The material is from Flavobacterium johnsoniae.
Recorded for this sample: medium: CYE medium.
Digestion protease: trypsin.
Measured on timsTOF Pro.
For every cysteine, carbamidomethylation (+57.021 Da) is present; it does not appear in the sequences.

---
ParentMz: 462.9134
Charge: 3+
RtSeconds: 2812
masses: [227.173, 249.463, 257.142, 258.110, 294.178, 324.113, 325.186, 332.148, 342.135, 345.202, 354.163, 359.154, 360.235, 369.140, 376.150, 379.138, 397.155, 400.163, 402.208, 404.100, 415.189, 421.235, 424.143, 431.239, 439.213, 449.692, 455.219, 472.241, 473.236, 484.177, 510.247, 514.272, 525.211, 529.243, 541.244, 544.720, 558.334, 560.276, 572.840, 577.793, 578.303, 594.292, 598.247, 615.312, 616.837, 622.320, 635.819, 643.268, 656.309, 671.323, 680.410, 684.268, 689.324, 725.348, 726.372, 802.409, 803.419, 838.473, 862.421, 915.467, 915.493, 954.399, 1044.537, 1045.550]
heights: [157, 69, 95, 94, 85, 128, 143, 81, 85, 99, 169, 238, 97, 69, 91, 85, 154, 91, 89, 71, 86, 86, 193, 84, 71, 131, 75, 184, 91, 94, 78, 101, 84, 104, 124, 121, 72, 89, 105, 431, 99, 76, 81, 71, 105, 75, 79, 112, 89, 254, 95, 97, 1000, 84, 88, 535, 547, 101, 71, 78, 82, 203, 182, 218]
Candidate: ITQEIIEEHFK (prob. 0.99)
Modified residues: none
Calculated monoisotopic mass: 1385.7191 Da
Explained intensity: 46%
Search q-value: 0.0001
Protein's organism: Flavobacterium johnsoniae
Neutral mass: 1385.718 Da
Stretches of unproven order: I1-Q3, F10-K11
Explained peaks: y2 (294.178), y3 (431.239), y4 (560.276), y5 (689.324), y6 (802.409), y7 (915.493), y8 (1044.537), b4 (472.241), y5-H2O (671.323), y9-H2O^2+ (577.793), b3-H2O (325.186), b4-NH3 (455.219), internal-TQE (359.154), y6 M+1 (803.419), y8 M+1 (1045.550)